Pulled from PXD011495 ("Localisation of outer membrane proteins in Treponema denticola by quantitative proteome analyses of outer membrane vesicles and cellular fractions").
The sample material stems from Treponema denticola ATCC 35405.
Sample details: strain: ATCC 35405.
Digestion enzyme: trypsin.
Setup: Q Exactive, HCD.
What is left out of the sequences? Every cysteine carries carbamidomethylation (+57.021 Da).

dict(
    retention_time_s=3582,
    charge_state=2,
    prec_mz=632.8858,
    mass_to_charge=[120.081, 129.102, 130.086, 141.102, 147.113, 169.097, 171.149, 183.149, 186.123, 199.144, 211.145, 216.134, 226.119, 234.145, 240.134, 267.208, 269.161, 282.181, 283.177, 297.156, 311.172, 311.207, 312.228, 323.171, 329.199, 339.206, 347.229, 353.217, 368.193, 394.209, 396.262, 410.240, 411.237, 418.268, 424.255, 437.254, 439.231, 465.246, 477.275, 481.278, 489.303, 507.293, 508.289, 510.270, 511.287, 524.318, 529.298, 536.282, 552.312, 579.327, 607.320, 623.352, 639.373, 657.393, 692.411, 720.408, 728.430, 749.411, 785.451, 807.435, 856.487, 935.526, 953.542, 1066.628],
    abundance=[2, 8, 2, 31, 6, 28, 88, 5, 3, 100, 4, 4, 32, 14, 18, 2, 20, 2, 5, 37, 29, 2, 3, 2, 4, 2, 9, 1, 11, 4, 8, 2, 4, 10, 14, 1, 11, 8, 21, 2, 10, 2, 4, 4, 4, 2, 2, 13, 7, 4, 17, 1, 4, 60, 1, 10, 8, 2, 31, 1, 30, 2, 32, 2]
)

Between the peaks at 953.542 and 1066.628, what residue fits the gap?
The residue mass of leucine or isoleucine (L/I) is 113.084, which matches the gap of 113.086.

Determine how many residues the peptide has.
The peptide is 14 residues long.

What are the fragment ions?
147.11: y1 +K; 234.15: y2 +S; 347.23: y3 +L; 418.27: y4 +A; 489.30: y5 +A; 657.39: y7 +PA; 329.20: y7++; 728.43: y8 +A; 785.45: y9 +G; 856.49: y10 +A; 953.54: y11 +P; 477.28: y11++; 1066.63: y12 +L; 199.14: b2 +VV; 312.23: b3 +L; 129.10: y1-H2O; 130.09: y1-NH3; 216.13: y2-H2O; 935.53: y11-H2O; 171.15: a2; 141.10: internal PA-CO; 169.10: internal PA; 183.15: internal LP-CO; 211.15: internal LP; 226.12: internal PAG; 240.13: internal APA; 282.18: internal LPA; 297.16: internal PAGA; 311.17: internal APAA; 339.21: internal LPAG; 394.21: internal PAGAP; 424.26: internal PAAAL; 465.25: internal PAGAPA; 511.29: internal PAAALS

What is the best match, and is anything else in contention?
VVLPAGAPAAALSK (almost certain)